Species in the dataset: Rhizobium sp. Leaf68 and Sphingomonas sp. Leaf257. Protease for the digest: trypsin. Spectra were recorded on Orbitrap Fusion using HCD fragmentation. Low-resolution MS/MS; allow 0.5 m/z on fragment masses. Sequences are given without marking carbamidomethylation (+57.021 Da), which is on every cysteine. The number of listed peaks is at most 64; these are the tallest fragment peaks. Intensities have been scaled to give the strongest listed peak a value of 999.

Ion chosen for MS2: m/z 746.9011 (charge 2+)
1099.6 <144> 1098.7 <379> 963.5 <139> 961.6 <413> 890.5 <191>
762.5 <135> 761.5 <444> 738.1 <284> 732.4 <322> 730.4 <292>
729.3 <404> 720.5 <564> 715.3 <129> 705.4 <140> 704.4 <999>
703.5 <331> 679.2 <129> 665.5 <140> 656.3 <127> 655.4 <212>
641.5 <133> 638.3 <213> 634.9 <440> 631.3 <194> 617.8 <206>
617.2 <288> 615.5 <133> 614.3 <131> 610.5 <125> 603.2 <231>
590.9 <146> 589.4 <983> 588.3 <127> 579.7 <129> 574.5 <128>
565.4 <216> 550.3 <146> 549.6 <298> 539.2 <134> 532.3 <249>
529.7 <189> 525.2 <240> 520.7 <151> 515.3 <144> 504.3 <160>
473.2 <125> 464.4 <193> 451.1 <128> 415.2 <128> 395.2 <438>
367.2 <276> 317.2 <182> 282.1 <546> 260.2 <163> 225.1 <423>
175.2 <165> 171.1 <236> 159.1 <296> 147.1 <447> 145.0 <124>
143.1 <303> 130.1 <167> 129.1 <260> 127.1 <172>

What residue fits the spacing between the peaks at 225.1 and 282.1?
The gap comes to 57.0. The residue that fits is glycine (G), residue mass 57.0.

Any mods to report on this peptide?
Modifications to report: none.

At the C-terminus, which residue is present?
K (lysine).

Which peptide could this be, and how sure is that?
* SHGIHAEPVTFGLK: 99%

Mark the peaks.
y(1) (147.1); y(2) (260.2); y(3) (317.2); y(4) (464.4); y(5) (565.4); y(7) (761.5); y(8) (890.5); y(9) (961.6); y(10) (1098.7); y(12)^2+ (634.9); y(13)^2+ (703.5); b(2) (225.1); b(3) (282.1); b(4) (395.2); b(5) (532.3); b(6) (603.2); b(7) (732.4); y(1)-H2O (129.1); a(4) (367.2); a(5) (504.3); b(10)^2+ or b(5)-NH3 (515.3); prec-H2O^2+ (738.1); y(7) isotope (762.5); y(10) isotope (1099.6)